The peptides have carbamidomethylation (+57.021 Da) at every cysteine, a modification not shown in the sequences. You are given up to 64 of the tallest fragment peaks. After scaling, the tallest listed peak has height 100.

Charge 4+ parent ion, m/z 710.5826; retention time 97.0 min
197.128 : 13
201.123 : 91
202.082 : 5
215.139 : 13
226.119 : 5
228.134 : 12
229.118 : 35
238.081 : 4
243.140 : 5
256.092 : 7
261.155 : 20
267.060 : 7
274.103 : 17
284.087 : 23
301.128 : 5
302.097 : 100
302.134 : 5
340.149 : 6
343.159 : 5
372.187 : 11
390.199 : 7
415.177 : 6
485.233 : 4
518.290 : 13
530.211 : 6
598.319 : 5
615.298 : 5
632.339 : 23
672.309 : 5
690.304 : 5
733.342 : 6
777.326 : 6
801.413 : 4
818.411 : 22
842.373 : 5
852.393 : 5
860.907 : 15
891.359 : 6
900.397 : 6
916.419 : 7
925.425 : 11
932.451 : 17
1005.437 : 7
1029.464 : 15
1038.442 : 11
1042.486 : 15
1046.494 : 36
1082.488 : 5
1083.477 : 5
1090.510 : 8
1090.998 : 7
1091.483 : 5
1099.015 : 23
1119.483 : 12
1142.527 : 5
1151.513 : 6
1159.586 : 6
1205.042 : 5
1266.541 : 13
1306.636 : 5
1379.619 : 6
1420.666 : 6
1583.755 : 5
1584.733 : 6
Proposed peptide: N(+0.98)GEIDINSFQHYNFLNNWNKENK
Probability correct: 95%
Modifications: deamidation on N1
Formula: C126H179N35O41
Precursor mass error: +0.5 ppm
Share of listed intensity explained: 72%
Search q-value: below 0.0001
Peak identities:
201.12,internal ID-CO
202.08,internal NS
228.13,internal IN
229.12,internal ID
261.16,y2
274.10,a3
284.09,b3-H2O
301.13,internal HY
302.10,b3
343.16,internal DIN
372.19,y3-H2O
390.20,y3
415.18,b4
518.29,y4
530.21,b5
615.30,y5-NH3
632.34,y5
818.41,y6
852.39,y13-NH3 2+
860.91,y13 2+
916.42,y14-NH3 2+
932.45,y7
1029.46,y8-NH3
1046.49,y8
1090.51,y17-NH3 2+
1099.02,y17 2+
1119.48,b10
1159.59,y9
1306.64,y10
1420.67,y11
1583.76,y12

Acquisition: This sample is of Streptococcus mutans serotype C origin. Recorded for this sample: material: cytoplasmic membrane; medium: Terleckyj defined medium; genotype: srtA deletion. Protease for the digest: trypsin. Acquired on Q Exactive HF.